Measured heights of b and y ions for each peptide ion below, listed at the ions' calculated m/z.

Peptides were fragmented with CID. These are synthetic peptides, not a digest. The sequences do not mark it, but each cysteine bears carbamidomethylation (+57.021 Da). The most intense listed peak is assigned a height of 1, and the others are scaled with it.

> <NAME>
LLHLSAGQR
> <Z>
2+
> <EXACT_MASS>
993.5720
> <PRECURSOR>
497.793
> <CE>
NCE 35
m/z (Th)  Relative intensity  Ion
175.119  0.010  y1
227.175  0.050  b2
346.708  0.020  b7^2
360.199  0.040  y3
364.234  0.210  b3
384.709  1.000  y7^2
410.737  0.080  b8^2
431.236  0.080  y4
441.251  0.120  y8^2
477.318  0.130  b4
518.268  0.300  y5
564.350  0.060  b5
631.352  0.290  y6
635.388  0.030  b6
768.411  0.160  y7
820.468  0.020  b8
$$$$

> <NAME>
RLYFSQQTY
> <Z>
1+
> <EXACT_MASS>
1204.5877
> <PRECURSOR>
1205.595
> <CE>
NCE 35
m/z (Th)  Relative intensity  Ion
411.187  0.020  y3
433.256  0.070  b3
580.324  0.160  b4
667.356  0.410  b5
773.346  0.020  y6
795.415  0.750  b6
923.473  0.480  b7
936.410  0.060  y7
1024.521  1.000  b8
1049.494  0.030  y8
$$$$

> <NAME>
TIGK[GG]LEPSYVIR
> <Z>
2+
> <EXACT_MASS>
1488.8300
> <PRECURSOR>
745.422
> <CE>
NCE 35
m/z (Th)  Relative intensity  Ion
215.139  0.010  b2
272.160  0.020  b3
288.203  0.050  y2
367.713  0.010  y6^2
378.716  0.010  b6^2
387.271  0.060  y3
488.777  0.010  y8^2
514.298  0.210  b4
550.335  0.040  y4
552.290  0.030  b9^2
609.846  0.130  y9^2
627.382  0.250  b5
637.367  0.030  y5
638.356  1.000  y10^2
658.366  0.030  b11^2
694.898  0.090  y11^2
734.420  0.760  y6
756.425  0.230  b6
853.478  0.020  b7
863.462  0.600  y7
940.510  0.020  b8
976.546  0.680  y8
1103.573  0.050  b9
1202.642  0.040  b10
1218.684  0.020  y9
1275.706  0.090  y10
1315.726  0.060  b11
$$$$

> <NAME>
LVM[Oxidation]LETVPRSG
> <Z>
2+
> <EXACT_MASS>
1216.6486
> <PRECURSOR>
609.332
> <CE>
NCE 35
m/z (Th)  Relative intensity  Ion
213.160  0.020  b2
319.172  0.020  y3
360.195  0.140  b3
416.225  1.000  y4
473.279  0.070  b4
503.255  0.330  y9^2
515.294  0.190  y5
528.299  0.080  b9^2
552.790  0.100  y10^2
571.816  0.060  b10^2
602.322  0.030  b5
616.341  0.300  y6
703.370  0.140  b6
745.384  0.190  y7
802.438  0.250  b7
858.468  0.210  y8
1005.503  0.080  y9
$$$$

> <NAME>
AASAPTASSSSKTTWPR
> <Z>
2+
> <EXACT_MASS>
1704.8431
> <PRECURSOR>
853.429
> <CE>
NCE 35
m/z (Th)  Relative intensity  Ion
272.172  0.050  y2
301.151  0.010  b4
458.251  0.060  y3
499.251  0.020  b6
525.272  0.020  y9^2
559.299  0.060  y4
568.788  0.010  y10^2
570.288  0.020  b7
604.307  0.060  y11^2
624.807  0.010  b14^2
654.831  0.020  y12^2
657.320  0.010  b8
660.346  0.180  y5
703.357  1.000  y13^2
717.847  0.020  b15^2
738.876  0.180  y14^2
744.352  0.030  b9
782.392  0.300  y15^2
788.441  0.090  y6
817.910  0.070  y16^2
831.384  0.070  b10
875.473  0.080  y7
918.416  0.020  b11
962.505  0.120  y8
1046.511  0.020  b12
1049.537  0.140  y9
1136.569  0.300  y10
1147.559  0.040  b13
1207.607  0.080  y11
1248.607  0.040  b14
1308.654  0.060  y12
1405.707  0.360  y13
1434.686  0.080  b15
1531.739  0.010  b16
$$$$

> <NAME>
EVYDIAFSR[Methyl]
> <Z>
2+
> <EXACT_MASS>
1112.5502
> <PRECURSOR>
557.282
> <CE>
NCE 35
m/z (Th)  Relative intensity  Ion
189.135  0.050  y1
229.118  0.060  b2
276.167  0.220  y2
392.182  0.090  b3
423.235  0.500  y3
443.227  0.140  y7^2
492.761  0.040  y8^2
494.272  1.000  y4
507.209  0.050  b4
607.356  0.130  y5
620.293  0.130  b5
691.330  0.070  b6
722.383  0.130  y6
838.398  0.040  b7
885.446  0.220  y7
925.430  0.030  b8
984.515  0.010  y8
$$$$

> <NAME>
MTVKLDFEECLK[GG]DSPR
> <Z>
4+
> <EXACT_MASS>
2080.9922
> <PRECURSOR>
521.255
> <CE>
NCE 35
m/z (Th)  Relative intensity  Ion
233.095  0.030  b2
272.172  0.020  y2
359.204  0.090  y3
415.230  0.020  y6^2
465.550  0.020  y10^3
474.231  0.120  y4
482.744  0.030  b8^2
495.245  0.040  y7^2
503.893  0.040  y11^3
536.930  0.020  b12^3
547.265  0.010  b9^2
559.767  0.040  y8^2
575.273  0.020  b13^3
584.286  0.020  y13^3
617.309  0.460  y14^3
624.288  0.020  y9^2
627.281  0.020  b10^2
636.634  0.010  b15^3
650.991  1.000  y15^3
683.823  0.010  b11^2
688.370  0.020  b6
697.822  0.040  y10^2
716.369  0.040  y5
755.336  0.010  y11^2
811.878  0.030  y12^2
875.925  0.020  y13^2
$$$$

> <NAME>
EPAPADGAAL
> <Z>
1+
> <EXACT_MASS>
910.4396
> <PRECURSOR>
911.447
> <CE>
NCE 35
m/z (Th)  Relative intensity  Ion
395.193  0.010  b4
446.225  0.120  y5
466.230  0.060  b5
517.262  0.050  y6
581.257  0.090  b6
614.314  1.000  y7
638.278  0.010  b7
685.352  0.240  y8
709.315  0.120  b8
780.352  0.210  b9
$$$$

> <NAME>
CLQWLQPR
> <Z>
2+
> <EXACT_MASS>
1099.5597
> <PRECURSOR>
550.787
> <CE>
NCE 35
m/z (Th)  Relative intensity  Ion
175.119  0.070  y1
257.161  0.050  y4^2
272.172  0.960  y2
274.122  0.340  b2
400.230  0.980  y3
402.181  0.540  b3
414.230  0.100  y6^2
470.772  0.010  y7^2
513.314  0.630  y4
588.260  0.310  b4
699.394  1.000  y5
701.344  0.690  b5
827.452  0.940  y6
829.403  0.760  b6
926.455  0.020  b7
940.536  0.010  y7
$$$$

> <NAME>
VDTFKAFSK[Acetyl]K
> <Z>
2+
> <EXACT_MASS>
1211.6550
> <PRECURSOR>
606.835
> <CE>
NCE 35
m/z (Th)  Relative intensity  Ion
215.103  0.030  b2
316.150  0.070  b3
317.218  0.060  y2
375.729  0.070  y6^2
404.250  0.140  y3
405.213  0.020  b7^2
449.263  0.050  y7^2
463.219  0.030  b4
499.787  1.000  y8^2
551.319  0.220  y4
557.301  0.250  y9^2
591.314  0.040  b5
622.356  0.460  y5
662.351  0.100  b6
750.451  0.280  y6
809.419  0.090  b7
896.451  0.030  b8
897.519  0.120  y7
998.567  0.080  y8
1066.557  0.100  b9
1113.594  0.020  y9
$$$$

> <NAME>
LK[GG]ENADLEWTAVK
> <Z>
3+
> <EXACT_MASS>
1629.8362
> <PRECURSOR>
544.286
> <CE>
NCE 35
m/z (Th)  Relative intensity  Ion
243.140  0.080  b3^2
246.181  0.100  y2
300.161  0.020  b4^2
302.676  0.050  y5^2
317.218  0.120  y3
335.680  0.040  b5^2
356.229  0.090  b2
367.198  0.050  y6^2
393.193  0.300  b6^2
418.266  0.260  y4
423.740  0.380  y7^2
449.735  0.360  b7^2
481.253  0.110  y8^2
485.272  0.050  b3
514.256  0.520  b8^2
516.772  0.050  y9^2
599.315  0.070  b4
604.345  1.000  y5
607.296  0.170  b9^2
638.314  0.030  y11^2
657.820  0.090  b10^2
670.352  0.130  b5
693.338  0.320  b11^2
733.388  0.680  y6
742.873  0.270  b12^2
759.383  0.020  y12^2
785.379  0.370  b6
846.472  0.160  y7
898.463  0.090  b7
961.499  0.040  y8
1027.505  0.030  b8
$$$$